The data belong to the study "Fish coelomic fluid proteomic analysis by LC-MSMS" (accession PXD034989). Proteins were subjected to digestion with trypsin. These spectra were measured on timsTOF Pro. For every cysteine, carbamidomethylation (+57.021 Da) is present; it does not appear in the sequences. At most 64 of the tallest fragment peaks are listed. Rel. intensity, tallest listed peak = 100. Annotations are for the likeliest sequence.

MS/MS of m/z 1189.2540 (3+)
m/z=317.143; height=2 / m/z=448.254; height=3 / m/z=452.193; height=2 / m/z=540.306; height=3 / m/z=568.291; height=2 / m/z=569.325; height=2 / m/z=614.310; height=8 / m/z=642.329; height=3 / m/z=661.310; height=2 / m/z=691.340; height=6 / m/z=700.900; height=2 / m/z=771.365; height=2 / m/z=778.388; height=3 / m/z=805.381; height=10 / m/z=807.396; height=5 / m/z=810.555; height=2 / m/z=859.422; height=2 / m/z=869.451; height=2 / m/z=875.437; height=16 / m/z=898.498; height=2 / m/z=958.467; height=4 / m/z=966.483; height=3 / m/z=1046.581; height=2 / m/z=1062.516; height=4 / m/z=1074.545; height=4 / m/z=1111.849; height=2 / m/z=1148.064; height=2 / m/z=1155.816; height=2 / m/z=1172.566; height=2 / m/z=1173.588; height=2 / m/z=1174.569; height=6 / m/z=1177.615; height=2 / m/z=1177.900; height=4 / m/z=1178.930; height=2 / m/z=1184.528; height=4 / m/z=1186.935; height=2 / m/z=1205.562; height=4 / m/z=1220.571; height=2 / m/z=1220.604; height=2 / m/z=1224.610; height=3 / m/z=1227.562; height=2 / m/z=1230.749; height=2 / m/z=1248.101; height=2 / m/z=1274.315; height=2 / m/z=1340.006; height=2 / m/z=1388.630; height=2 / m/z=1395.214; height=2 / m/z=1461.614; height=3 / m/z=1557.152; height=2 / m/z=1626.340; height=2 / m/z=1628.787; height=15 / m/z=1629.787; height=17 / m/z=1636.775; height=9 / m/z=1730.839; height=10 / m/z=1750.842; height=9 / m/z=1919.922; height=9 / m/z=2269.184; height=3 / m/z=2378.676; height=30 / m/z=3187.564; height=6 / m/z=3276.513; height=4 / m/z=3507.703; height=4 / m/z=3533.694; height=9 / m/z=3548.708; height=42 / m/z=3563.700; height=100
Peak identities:
| m/z | ion |
|---|---|
| 448.254 | y4 |
| 875.437 | y8 |
| 1628.787 | y14 |
| 1173.588 | y21++ |
| 317.143 | b3 +TQS |
| 614.310 | b6 +PSL |
| 1220.571 | b12 |
| 1636.775 | b16 |
| 1172.566 | y10-H2O |
| 1919.922 | b19-H2O |
| 1629.787 | y14 isotope |
Proposed peptide: TQSPSLSMTSTVTSDLLSTPDLLEWANQNGFPK
Match confidence: low
Observed mass: 3564.740 Da